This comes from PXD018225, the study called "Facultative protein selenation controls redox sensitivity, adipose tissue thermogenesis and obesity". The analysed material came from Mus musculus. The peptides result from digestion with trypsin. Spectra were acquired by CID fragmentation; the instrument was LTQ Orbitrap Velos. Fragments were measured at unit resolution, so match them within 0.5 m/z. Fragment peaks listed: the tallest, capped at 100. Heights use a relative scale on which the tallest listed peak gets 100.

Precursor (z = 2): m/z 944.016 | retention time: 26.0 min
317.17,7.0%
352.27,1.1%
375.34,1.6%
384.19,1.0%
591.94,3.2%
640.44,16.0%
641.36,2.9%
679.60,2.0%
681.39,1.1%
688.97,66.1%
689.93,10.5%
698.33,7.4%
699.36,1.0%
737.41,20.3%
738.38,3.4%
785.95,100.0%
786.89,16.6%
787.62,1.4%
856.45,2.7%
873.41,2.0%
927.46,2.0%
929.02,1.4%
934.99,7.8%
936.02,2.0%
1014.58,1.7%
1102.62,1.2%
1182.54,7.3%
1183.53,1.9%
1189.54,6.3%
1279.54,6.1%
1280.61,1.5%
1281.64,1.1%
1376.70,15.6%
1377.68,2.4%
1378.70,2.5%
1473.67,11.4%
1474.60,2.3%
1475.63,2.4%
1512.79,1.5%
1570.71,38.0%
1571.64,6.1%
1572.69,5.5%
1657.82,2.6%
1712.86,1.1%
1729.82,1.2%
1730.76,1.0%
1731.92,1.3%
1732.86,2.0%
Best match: [+229.1629]-SPPPPPASAASPPESLR
P(correct): 99%
Molecular formula: C81[13C]4H136N21[15N]O26; Explained intensity: 83%; Bond coverage: 11 of 16; Source protein: cGMP-inhibited 3',5'-cyclic phosphodiesterase 3B (Pde3b, Q61409); Protein's organism: Mus musculus; Precursor neutral mass: 1886.017 Da
Annotated peaks:
y6: 698.33
y9: 927.46
y12: 1182.54
y12++: 591.94
y13: 1279.54
y13++: 640.44
y14: 1376.70
y14++: 688.97
y15: 1473.67
y15++: 737.41
y16: 1570.71
y16++: 785.95
b1: 317.17
b7: 873.41
b10: 1102.62
b11: 1189.54
b14: 1512.79
b16: 1712.86
p-H2O++: 934.99
y6 isotope: 699.36
y12 isotope: 1183.53
y13 isotope: 1280.61
y14 isotope: 1377.68
y15 isotope: 1474.60
y16 isotope: 1571.64